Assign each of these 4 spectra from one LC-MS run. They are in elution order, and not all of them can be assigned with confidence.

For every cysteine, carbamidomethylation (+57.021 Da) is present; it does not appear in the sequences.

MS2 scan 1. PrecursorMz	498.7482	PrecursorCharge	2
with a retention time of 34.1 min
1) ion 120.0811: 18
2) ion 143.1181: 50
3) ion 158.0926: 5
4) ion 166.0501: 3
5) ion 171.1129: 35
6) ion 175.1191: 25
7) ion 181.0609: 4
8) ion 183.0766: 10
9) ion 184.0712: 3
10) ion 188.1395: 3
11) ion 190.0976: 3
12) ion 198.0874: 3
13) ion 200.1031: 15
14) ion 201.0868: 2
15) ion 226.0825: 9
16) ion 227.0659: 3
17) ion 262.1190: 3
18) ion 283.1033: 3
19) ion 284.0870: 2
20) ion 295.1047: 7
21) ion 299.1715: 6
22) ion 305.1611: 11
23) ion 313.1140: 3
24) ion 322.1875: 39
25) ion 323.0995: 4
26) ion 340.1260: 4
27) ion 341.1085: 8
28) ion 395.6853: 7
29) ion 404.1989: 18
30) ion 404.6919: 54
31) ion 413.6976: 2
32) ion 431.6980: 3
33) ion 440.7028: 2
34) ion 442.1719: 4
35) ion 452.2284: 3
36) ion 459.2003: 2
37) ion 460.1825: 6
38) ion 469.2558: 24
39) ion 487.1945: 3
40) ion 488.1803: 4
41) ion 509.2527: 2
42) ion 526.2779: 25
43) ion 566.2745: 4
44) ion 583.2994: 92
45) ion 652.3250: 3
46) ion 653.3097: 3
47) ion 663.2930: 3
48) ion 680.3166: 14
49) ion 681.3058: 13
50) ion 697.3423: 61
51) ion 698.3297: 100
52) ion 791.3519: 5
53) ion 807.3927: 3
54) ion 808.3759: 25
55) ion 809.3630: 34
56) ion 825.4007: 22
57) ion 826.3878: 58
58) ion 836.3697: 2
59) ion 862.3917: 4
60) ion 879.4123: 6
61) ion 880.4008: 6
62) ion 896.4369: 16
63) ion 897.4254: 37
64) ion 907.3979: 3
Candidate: VAQN[Deamidated]GGFFR (98%)
Peak identities: imm. F (120.0811) | a2 (143.1181) | y1-NH3 (158.0926) | b2 (171.1129) | y1 (175.1191) | AQ internal (200.1031) | GGF internal (262.1190) | b3 (299.1715) | y2-NH3 (305.1611) | y2 (322.1875) | y7++ (413.6976) | y8-NH3++ (440.7028) | y3-NH3 (452.2284) | y3 (469.2558) | y4-NH3 (509.2527) | y4 (526.2779) | y5-NH3 (566.2745) | y5 (583.2994) | y6-NH3 (681.3058) | y6 (698.3297) | y7-NH3 (809.3630) | y7 (826.3878) | y8-NH3 (880.4008) | y8 (897.4254)

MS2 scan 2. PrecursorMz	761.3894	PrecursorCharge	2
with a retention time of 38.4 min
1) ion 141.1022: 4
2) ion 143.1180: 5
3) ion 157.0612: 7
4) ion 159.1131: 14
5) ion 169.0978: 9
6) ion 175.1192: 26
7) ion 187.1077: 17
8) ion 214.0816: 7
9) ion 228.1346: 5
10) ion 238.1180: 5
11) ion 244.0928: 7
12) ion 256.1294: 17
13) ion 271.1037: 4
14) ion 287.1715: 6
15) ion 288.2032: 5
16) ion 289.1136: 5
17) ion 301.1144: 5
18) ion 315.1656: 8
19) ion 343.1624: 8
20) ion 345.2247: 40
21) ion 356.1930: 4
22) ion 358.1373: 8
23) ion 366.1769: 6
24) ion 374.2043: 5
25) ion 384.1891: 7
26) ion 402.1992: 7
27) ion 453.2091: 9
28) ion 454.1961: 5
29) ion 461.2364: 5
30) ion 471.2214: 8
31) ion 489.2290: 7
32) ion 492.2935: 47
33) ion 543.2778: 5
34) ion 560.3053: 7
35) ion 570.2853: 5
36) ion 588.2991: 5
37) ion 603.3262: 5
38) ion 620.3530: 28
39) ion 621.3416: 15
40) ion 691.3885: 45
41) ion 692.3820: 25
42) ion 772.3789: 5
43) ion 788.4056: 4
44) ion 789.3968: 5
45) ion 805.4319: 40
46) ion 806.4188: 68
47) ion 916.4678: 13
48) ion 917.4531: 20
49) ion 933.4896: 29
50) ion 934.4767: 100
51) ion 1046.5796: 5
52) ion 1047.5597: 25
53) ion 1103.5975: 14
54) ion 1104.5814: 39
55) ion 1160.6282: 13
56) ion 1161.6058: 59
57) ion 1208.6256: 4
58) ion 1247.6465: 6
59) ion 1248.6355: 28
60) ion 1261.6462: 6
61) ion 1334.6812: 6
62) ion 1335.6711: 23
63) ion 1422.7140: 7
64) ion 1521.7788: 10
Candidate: VSSSGGLQN[Deamidated]AQFGIR (70%); else VSSSGGLQ[Deamidated]NAQFGIR (25%)
Peak identities under the best match: a2 (159.1131) | b2-H2O (169.0978) | y1 (175.1192) | b2 (187.1077) | GGL internal (228.1346) | QN[Deamidated] internal (244.0928) | b3-H2O (256.1294) | y2 (288.2032) | SSGG internal (289.1136) | SGGL internal (315.1656) | b4-H2O (343.1624) | y3 (345.2247) | GGLQ internal (356.1930) | y4 (492.2935) | a7 (560.3053) | b7-H2O (570.2853) | b7 (588.2991) | y5-NH3 (603.3262) | y5 (620.3530) | y6 (691.3885) | y7-NH3 (789.3968) | y7 (806.4188) | y8-NH3 (917.4531) | y8 (934.4767) | y9 (1047.5597) | y10 (1104.5814) | y11 (1161.6058) | y12 (1248.6355) | y13 (1335.6711)

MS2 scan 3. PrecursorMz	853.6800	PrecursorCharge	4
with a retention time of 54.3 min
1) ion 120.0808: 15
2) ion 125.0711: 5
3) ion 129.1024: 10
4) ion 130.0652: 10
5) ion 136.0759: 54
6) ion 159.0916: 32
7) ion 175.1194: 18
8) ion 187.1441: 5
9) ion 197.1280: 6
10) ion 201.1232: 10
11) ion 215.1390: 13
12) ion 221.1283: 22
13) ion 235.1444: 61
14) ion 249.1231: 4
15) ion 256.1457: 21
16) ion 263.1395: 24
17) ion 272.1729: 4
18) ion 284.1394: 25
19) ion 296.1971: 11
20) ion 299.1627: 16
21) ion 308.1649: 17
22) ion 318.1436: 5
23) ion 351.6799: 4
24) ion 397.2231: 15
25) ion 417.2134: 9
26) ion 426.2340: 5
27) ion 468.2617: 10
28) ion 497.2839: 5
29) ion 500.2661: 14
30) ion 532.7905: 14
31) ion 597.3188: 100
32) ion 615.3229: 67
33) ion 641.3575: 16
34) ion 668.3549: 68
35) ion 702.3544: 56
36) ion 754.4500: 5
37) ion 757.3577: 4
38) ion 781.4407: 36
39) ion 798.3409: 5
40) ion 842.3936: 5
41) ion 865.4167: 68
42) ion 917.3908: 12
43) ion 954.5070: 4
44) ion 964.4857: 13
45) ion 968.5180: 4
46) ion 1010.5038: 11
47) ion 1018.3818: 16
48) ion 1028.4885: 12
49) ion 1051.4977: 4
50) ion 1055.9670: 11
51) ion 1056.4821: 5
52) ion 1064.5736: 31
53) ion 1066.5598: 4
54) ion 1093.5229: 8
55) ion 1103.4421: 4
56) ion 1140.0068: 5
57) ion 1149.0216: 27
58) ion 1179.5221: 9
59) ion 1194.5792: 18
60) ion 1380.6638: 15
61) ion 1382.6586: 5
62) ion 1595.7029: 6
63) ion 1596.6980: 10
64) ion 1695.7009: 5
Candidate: ITVFDENADEASTAELSKPTVQPWIAPPMPR picked at isotope +1 (75%); else ITVFDEN[Deamidated]ADEASTAELSKPTVQPWIAPPMPR (5%)
Peak identities under the best match: imm. F (120.0808) | imm. W (159.0916) | y1 (175.1194) | a2 (187.1441) | b2-H2O (197.1280) | b2 (215.1390) | y2 (272.1729) | b3-H2O (296.1971) | y5++ (299.1627) | PWI internal (397.2231) | PTVQ internal (426.2340) | PWIA internal (468.2617) | y4 (500.2661) | y9++ (532.7905) | y5 (597.3188) | y6 (668.3549) | y7 (781.4407) | b20-H2O++ (1051.4977) | y9 (1064.5736)

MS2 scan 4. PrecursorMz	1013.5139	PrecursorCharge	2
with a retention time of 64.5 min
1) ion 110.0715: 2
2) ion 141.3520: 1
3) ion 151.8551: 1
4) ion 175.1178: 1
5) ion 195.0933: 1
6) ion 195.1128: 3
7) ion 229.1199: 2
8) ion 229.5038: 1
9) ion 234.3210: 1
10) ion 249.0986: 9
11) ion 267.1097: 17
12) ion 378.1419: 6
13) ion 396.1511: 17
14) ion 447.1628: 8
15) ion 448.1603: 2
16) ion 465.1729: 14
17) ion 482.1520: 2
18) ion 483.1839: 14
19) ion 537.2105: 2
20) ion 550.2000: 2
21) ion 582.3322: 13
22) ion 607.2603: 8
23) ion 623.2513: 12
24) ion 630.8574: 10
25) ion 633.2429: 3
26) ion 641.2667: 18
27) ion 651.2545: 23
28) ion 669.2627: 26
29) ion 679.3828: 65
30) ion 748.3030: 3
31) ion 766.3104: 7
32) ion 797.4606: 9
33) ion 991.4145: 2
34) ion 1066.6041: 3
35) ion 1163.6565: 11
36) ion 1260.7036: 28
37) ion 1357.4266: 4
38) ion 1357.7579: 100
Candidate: EHESWPPPPATPGAGGLAVR (90%)
Peak identities: imm. H (110.0715) | y1 (175.1178) | PP internal (195.1128) | b2-H2O (249.0986) | b2 (267.1097) | b3-H2O (378.1419) | b3 (396.1511) | b4-H2O (465.1729) | b4 (483.1839) | y13++ (582.3322) | y14++ (630.8574) | a5 (641.2667) | b5-H2O (651.2545) | b5 (669.2627) | y15++ (679.3828) | b6-H2O (748.3030) | b6 (766.3104) | y9 (797.4606) | y12 (1066.6041) | y13 (1163.6565) | y14 (1260.7036) | y15 (1357.7579)

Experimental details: The sample is from Homo sapiens. The proteins were cleaved with trypsin. Fragmented using HCD.